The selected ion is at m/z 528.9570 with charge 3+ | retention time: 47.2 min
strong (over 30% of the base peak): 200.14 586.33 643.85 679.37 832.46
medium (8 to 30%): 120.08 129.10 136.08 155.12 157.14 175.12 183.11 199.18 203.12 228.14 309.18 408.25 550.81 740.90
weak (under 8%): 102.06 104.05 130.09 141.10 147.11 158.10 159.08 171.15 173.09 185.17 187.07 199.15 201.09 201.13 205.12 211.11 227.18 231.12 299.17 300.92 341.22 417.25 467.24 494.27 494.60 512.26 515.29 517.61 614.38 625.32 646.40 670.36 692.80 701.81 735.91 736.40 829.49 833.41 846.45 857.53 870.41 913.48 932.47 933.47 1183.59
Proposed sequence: NLADAAVDRIEIER
Confidence: 99%
Alternative assignments: nothing close
Modifications: none
Calculated monoisotopic mass: 1583.8267 Da
Share of listed intensity explained: 53%
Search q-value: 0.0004
Protein match: Small ribosomal subunit protein uS3 (rpsC, A0AB35G0I9)
Location: 46-59
Precursor neutral mass: 1583.849 Da
Fragment ions: 679.37 y12++, 200.14 a2, 586.33 y10++, 643.85 y11++, 228.14 b2, 175.12 y1, 550.81 y9++, 408.25 y6++, 515.29 y8++, 670.36 y12-H2O++, 299.17 b3, 735.91 y13++, 211.11 b2-NH3, 187.07 int. AD, 417.25 y3, 913.48 y7-NH3, 102.06 E immonium, 159.08 int. AD-CO

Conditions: Experimental condition: material: bacterial cells; medium: meat simulation medium; time: exponential growth phase. Digestion of the proteins employed trypsin. Measured on Q Exactive HF-X (HCD).